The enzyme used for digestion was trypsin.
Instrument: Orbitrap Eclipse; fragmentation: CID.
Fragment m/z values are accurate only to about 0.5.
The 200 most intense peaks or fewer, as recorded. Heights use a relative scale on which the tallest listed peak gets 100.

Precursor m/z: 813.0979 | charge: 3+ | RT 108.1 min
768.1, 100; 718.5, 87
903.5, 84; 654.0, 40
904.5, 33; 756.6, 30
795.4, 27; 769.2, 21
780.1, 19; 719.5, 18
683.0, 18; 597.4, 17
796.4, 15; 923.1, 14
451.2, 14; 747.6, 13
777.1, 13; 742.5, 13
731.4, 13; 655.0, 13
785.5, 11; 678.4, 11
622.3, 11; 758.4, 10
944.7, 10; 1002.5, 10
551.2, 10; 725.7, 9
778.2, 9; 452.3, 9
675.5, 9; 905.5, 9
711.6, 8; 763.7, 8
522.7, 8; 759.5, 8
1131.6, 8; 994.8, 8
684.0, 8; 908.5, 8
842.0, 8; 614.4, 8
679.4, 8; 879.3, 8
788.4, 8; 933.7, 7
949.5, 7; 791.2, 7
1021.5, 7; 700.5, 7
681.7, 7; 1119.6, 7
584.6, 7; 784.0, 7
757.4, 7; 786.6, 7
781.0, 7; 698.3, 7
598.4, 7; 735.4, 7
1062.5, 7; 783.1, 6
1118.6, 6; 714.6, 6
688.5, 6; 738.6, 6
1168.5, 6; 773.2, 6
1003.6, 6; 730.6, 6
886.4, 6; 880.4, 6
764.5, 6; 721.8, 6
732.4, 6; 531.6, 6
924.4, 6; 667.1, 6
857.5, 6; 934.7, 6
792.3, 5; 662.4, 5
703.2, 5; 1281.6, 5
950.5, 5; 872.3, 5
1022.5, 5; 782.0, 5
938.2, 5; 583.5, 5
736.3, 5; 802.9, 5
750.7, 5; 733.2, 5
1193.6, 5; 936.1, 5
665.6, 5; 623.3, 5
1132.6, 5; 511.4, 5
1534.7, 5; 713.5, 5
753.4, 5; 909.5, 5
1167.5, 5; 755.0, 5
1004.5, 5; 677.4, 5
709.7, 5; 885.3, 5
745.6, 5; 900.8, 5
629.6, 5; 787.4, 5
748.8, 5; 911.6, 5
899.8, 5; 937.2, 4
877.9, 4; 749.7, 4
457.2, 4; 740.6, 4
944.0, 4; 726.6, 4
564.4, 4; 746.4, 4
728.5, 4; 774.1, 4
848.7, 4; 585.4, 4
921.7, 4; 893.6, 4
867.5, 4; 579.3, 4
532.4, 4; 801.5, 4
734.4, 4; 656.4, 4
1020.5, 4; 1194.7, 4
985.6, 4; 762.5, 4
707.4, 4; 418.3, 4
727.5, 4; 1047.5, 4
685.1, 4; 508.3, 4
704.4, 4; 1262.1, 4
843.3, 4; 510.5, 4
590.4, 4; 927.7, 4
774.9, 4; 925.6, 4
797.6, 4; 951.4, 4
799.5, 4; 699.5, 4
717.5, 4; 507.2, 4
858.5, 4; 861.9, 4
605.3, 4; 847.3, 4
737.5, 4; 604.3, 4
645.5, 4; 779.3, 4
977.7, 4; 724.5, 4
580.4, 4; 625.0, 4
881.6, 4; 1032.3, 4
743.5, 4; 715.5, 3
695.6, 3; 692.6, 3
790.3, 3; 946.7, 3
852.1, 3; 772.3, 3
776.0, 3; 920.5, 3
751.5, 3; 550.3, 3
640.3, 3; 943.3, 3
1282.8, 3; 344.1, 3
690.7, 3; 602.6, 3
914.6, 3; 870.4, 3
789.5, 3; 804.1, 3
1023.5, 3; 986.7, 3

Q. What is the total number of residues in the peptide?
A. It has 19 residues.

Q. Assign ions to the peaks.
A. 551.2 [y4], 597.4 [b8^2+], 622.3 [y5], 623.3 [y5 13C], 654.0 [b9^2+], 678.4 [b3], 718.5 [b10^2+], 735.4 [y6], 768.1 [b11^2+], 903.5 [y8], 904.5 [y8 13C], 949.5 [b6], 950.5 [b6 13C], 1002.5 [y9], 1003.6 [y9 13C], 1062.5 [b7], 1131.6 [y10], 1132.6 [y10 13C], 1193.6 [b8], 1194.7 [b8 13C]

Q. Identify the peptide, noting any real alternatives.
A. (tmtpro)-LEMPSSLMLEVPALADFNR
Confidence in the match: very strong, 99%

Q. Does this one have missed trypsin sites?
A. No site was missed.

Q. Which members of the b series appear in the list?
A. b3, b6, b7, b8, b9, b10 and b11.

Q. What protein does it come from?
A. Dystrophin (DMD, P11532), residues 2459 to 2477.

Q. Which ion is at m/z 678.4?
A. mz=678.4; ion=b3; description=the first 3 residues (LEM), charge 1+